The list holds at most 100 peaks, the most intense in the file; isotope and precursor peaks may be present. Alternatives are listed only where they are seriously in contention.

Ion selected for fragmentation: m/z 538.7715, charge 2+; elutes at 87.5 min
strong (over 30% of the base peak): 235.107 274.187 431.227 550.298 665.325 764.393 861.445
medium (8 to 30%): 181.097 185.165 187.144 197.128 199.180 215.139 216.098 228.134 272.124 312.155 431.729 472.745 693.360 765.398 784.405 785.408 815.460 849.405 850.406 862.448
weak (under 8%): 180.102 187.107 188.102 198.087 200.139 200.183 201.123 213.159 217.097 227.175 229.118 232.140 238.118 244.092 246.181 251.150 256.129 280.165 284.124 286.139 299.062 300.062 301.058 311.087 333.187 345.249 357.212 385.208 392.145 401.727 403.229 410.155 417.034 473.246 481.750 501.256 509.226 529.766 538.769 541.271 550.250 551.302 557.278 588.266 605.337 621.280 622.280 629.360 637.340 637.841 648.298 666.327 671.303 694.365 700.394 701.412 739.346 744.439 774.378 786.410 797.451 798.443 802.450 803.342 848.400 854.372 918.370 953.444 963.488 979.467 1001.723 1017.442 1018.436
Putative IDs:
  GGTPVDFEVR, 0.99
Modifications: none
Theoretical neutral mass: 1075.5298 Da
Mass error: -1.3 ppm
Matched intensity: 55%
Bonds covered: 7 of 9
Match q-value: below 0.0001
From protein: DNA polymerase III subunit alpha (dnaE, Q8KE50)
Organism: Chlorobaculum tepidum
Order taken from the database: V9-R10
Peaks accounted for:
mz,ion
188.102,a3+
197.128,int PV
198.087,b3-H2O+
201.123,int EV-CO
216.098,b3+
229.118,int EV
238.118,int GTP-H2O
256.129,int GTP
274.187,y2+
312.155,int PVD
392.145,int DFE
403.229,y3+
431.227,y7++
431.729,y7++ isotope
472.745,y8-H2O++
473.246,y8-H2O++ isotope
481.750,y8++
501.256,y9-H2O++
529.766,precursor-H2O++
538.769,precursor++
550.298,y4+
551.302,y4+ isotope
588.266,int PVDFE
648.298,y5-NH3+
665.325,y5+
666.327,y5+ isotope
764.393,y6+
765.398,y6+ isotope
861.445,y7+
862.448,y7+ isotope

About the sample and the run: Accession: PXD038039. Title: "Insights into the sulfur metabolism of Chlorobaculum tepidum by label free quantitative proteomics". Material from Chlorobaculum tepidum TLS was analysed. Experimental condition: material: whole cell lysate; time: 20 hours post incubation. Protease: trypsin. Fragmentation mode: HCD.